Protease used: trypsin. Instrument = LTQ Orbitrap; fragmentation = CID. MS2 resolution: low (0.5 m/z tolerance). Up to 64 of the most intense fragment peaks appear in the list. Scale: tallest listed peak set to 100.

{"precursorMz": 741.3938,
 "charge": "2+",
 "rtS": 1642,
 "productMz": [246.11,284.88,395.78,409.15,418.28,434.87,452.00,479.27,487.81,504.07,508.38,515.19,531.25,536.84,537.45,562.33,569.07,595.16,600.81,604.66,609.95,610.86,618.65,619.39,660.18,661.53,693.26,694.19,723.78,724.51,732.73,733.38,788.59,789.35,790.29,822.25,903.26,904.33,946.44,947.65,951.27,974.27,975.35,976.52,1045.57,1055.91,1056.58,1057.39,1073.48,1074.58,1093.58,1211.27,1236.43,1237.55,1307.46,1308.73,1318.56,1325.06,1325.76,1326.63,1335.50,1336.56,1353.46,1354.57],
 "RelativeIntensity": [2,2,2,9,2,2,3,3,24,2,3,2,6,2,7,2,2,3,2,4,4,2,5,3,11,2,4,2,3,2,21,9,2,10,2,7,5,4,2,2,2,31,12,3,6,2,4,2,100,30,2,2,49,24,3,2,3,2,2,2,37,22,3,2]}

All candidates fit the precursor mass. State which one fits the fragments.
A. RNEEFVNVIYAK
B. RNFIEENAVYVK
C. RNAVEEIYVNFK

RNFIEENAVYVK, option B.

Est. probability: 99%
Peak labels:
ion	m/z
b9	1073.48
b10	1236.43
b11	1335.50
b8	974.27
b9 isotope	1074.58
b8(2+)	487.81
b10 isotope	1237.55
b11 isotope	1336.56
b8 isotope	975.35
b5	660.18
b6	789.35
y3	409.15
y7	822.25
b4	531.25
b7	903.26
b10(2+)	618.65
y6	693.26
b7 isotope	904.33
b11-NH3	1318.56
b6 isotope	790.29
y6 isotope	694.19